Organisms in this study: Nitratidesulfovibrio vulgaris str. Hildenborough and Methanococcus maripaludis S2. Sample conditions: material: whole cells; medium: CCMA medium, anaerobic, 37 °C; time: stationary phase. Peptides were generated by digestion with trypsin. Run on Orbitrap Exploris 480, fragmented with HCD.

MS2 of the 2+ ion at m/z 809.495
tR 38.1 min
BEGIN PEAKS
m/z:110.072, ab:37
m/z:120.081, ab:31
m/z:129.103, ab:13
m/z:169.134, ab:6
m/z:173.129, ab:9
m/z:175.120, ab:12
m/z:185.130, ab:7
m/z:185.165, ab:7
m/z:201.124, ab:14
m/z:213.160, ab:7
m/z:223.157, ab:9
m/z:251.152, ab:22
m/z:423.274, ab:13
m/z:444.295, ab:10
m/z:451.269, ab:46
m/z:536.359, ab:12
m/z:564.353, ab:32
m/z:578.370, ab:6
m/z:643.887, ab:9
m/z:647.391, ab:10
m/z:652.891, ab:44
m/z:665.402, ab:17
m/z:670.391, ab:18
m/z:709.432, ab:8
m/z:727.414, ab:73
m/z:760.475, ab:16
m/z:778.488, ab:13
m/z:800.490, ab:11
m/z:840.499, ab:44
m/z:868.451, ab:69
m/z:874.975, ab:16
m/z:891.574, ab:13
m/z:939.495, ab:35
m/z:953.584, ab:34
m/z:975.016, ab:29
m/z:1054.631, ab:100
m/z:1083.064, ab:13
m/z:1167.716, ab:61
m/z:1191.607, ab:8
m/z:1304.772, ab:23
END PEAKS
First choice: SLIHLTLLGPEGLVR
Posterior probability: 99%
Mods: none | Formula: C74H128N20O20 | Calculated monoisotopic mass: 1616.9614 Da | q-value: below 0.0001 | Species: Nitratidesulfovibrio vulgaris | Stretches of unproven order: S1-L2, P10-E11, G12-V14
Peak labels:
110.072,Imm-H
173.129,a2
175.120,y1
185.165,int LV-CO
201.124,b2
213.160,int LV
223.157,int IH-CO
251.152,int IH
423.274,a4
444.295,y4
451.269,b4
536.359,a5
564.353,b5
643.887,y12-H2O 2+
647.391,b6-H2O
652.891,y12 2+
665.402,b6
670.391,y6
709.432,y13 2+
727.414,y7
760.475,b7-H2O
778.488,b7
800.490,p-H2O 2+
840.499,y8
891.574,b8
953.584,y9
1054.631,y10
1167.716,y11
1304.772,y12